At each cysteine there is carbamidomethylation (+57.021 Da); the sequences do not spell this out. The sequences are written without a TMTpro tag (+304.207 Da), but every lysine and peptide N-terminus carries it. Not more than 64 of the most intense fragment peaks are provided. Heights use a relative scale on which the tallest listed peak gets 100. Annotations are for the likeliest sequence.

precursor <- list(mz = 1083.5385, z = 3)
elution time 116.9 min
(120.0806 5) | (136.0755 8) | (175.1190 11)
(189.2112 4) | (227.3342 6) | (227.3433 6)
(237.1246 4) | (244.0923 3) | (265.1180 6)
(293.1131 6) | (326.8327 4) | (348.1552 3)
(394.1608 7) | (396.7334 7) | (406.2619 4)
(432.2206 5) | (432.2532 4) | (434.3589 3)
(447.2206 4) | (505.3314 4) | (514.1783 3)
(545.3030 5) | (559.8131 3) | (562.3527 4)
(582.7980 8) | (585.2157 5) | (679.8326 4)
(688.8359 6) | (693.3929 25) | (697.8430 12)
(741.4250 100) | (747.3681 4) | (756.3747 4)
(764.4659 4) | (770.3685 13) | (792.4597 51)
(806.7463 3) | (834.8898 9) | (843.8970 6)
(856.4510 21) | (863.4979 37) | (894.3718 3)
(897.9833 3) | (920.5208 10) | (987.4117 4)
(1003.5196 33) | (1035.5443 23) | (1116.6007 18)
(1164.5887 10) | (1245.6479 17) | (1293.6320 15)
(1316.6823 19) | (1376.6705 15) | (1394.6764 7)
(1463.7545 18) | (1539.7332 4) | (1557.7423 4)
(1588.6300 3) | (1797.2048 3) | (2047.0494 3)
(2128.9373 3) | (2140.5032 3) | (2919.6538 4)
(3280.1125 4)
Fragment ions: 741.43 is y6, 792.46 is b5, 863.50 is b6, 1003.52 is y8, 693.39 is b4, 1035.54 is b8, 856.45 is y7, 1316.68 is y11, 1116.60 is y9, 1463.75 is y12, 1245.65 is y10, 1376.67 is b11-H2O, 1293.63 is b10, 175.12 is y1, 1164.59 is b9, 920.52 is b7, 136.08 is imm(Y), 1394.68 is b11, 394.16 is ETY internal, 265.12 is TY internal, 293.11 is YE internal, 120.08 is imm(F), 545.30 is y4, 432.22 is y3, 1539.73 is b12-H2O, 406.26 is b1, 1557.74 is b12, 505.33 is b2, 562.35 is b3, 764.47 is a5, 237.12 is TY-CO internal, 447.22 is EVFA internal, 348.16 is FAE internal, 244.09 is AGD internal
Possible peptides:
  TVGMVAGDEETYEVFAELFDPVIQER | 99%
Modified residues: only the fixed ones; Calculated mass: 3247.5920 Da; Precursor error: +0.5 ppm; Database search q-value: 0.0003; Source protein: Creatine kinase U-type, mitochondrial (Ckmt1, P25809); Location: 105-130; Residues the ladder does not order: E13-V14, P21-V22, Q24-E25

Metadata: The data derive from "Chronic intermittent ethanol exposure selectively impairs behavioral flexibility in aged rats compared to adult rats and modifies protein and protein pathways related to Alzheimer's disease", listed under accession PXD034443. Sample origin: Rattus norvegicus. The sample: material: hippocampus; time: aged (70 weeks old at start); tmt mix: ethanol gavage and water gavage rats; fraction: 18. Proteolysis was carried out with trypsin. The mass spectrometer was Q Exactive HF.